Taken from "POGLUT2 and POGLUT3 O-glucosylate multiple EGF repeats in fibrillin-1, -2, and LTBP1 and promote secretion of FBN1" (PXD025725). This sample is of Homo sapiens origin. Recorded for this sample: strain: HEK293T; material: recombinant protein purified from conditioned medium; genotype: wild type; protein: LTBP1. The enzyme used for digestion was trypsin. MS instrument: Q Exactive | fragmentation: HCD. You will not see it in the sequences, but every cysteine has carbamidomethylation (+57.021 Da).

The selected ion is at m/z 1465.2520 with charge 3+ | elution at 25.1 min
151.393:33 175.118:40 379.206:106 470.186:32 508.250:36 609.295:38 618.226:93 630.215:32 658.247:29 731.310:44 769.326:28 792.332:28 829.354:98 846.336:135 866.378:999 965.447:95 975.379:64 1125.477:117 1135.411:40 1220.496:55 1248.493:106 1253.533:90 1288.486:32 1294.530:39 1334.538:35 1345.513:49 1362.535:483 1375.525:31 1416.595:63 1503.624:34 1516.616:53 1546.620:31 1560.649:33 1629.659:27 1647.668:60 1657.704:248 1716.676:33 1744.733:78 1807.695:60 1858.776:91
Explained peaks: 866.38: y7; 1362.54: b11; 1657.70: y14; 846.34: b7; 1125.48: y9; 379.21: y3; 1248.49: b10; 829.35: y14(2+); 965.45: y8; 618.23: b5; 1858.78: y16; 1253.53: y10; 1744.73: y15; 975.38: b8; 1416.60: y11; 1807.70: b15; 1647.67: b14; 1220.50: a10; 1516.62: y26(2+); 1345.51: b11-17; 731.31: b6; 175.12: y1; 1135.41: b9; 609.30: y5; 508.25: y4; 1334.54: a11; 1503.62: y12; 1560.65: y13; 470.19: int(PDEQ); 630.22: int(PDEQC); 1546.62: b13; 658.25: int(PSTCPD); 769.33: y6; 1629.66: b14-18
Top hit: GRCEDIDECLNPSTCPDEQCVNSPGSYQCVPCTEGFR [0.99]
Monoisotopic mass: 4392.7545 Da
Explained intensity: 95%
Backbone bonds with an ion: 25 of 36
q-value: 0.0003
Species: Homo sapiens
Observed mass: 4392.734 Da
Order taken from the database: G1-D5, P12-S13, P16-V21, G35-F36